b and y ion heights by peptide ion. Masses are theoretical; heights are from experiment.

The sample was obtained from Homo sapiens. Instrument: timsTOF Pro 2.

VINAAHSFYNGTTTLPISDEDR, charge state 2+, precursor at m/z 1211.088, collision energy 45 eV
606.336 100 b6
693.368 40 b7
831.384 83 y7
1146.564 52 y10
1418.676 57 y13

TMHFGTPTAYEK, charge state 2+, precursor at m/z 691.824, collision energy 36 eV
370.154 100 b3
439.219 99 y3
675.292 76 b6
708.356 92 y6
866.425 12 y8
1013.494 28 y9
1150.553 84 y10

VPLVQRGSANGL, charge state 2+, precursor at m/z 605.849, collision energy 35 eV
310.213 83 b3
537.340 95 b5
674.358 72 y7
802.417 64 y8
837.494 100 b8
901.485 35 y9

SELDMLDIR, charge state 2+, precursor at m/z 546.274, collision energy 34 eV
217.082 16 b2
288.203 100 y2
330.166 10 b3
403.230 29 y3
445.193 15 b4
516.314 31 y4
576.233 4 b5
647.354 65 y5
762.381 85 y6
875.466 75 y7
1004.508 6 y8

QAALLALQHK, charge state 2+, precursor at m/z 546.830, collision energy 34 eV
412.230 91 y3
525.314 100 y4
596.352 67 y5
709.436 87 y6
822.520 57 y7
893.557 59 y8

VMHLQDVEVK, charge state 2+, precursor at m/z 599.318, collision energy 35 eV
368.175 78 b3
375.224 97 y3
474.292 98 y4
481.259 64 b4
609.318 64 b5
717.378 98 y6
724.345 90 b6
823.413 79 b7
830.462 69 y7
952.456 34 b8
967.521 100 y8
1098.561 88 y9

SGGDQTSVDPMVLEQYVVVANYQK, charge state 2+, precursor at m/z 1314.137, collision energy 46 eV
546.215 55 b6
552.278 100 y4
633.247 94 b7
722.383 47 y6
847.343 56 b9
1287.589 21 b13
1340.684 42 y11
1453.769 9 y12

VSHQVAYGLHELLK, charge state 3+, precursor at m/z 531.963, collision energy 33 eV
320.195 44 y5++
324.167 60 b3
373.281 72 y3
452.225 35 b4
486.779 60 y8++
502.324 71 y4
522.298 100 y9++
551.294 41 b5
622.331 36 b6
639.382 27 y5
704.391 59 y12++
785.394 53 b7
809.488 38 y7
842.416 56 b8
1043.588 17 y9
1270.715 45 y11

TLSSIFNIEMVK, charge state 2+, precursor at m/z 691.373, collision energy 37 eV
215.139 30 b2
302.171 38 b3
377.222 47 y3
389.203 24 b4
502.287 23 b5
506.264 16 y4
619.348 21 y5
649.356 21 b6
733.391 40 y6
763.398 39 b7
876.483 19 b8
880.460 100 y7
993.544 10 y8
1005.525 5 b9
1080.576 67 y9
1167.608 30 y10